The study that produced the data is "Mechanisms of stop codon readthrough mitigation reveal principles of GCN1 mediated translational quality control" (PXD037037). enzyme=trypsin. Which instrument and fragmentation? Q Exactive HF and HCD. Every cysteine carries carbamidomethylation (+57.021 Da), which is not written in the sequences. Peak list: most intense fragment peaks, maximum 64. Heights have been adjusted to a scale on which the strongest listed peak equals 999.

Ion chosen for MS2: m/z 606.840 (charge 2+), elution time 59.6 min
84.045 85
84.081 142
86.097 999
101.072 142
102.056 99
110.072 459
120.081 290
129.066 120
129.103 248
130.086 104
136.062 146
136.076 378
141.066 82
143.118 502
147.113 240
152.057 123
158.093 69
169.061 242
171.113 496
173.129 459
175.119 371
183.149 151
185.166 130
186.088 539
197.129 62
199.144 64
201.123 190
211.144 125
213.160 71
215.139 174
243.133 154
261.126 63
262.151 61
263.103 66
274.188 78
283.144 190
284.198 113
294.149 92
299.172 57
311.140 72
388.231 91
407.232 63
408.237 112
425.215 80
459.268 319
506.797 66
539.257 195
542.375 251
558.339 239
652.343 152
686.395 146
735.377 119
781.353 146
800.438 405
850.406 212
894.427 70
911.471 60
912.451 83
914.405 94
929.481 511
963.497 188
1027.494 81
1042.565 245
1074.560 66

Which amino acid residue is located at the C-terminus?
That is arginine (R).

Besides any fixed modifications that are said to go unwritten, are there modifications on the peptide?
No, none to report.

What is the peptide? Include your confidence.
AVIENQVANVR
Confidence: 99%

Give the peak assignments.
175.12 y1+, 274.19 y2+, 388.23 y3+, 459.27 y4+, 558.34 y5+, 686.40 y6+, 800.44 y7+, 929.48 y8+, 1042.57 y9+, 171.11 b2+, 284.20 b3+, 158.09 y1-NH3+, 911.47 y8-H2O+, 912.45 y8-NH3+, 143.12 a2+, 299.17 internal QVA, 84.05 Imm-E-H2O, 86.10 Imm-L/I, 101.07 Imm-Q, 102.06 Imm-E

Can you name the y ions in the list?
y1, y2, y3, y4, y5, y6, y7, y8 and y9.

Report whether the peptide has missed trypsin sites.
Count: 0.

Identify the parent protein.
Microtubule-actin cross-linking factor 1 (vab-10, A0A1N7SYP3, Caenorhabditis elegans), residues 3842 to 3852 (other genes whose proteins hold it: 1).

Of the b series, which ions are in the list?
b2 and b3.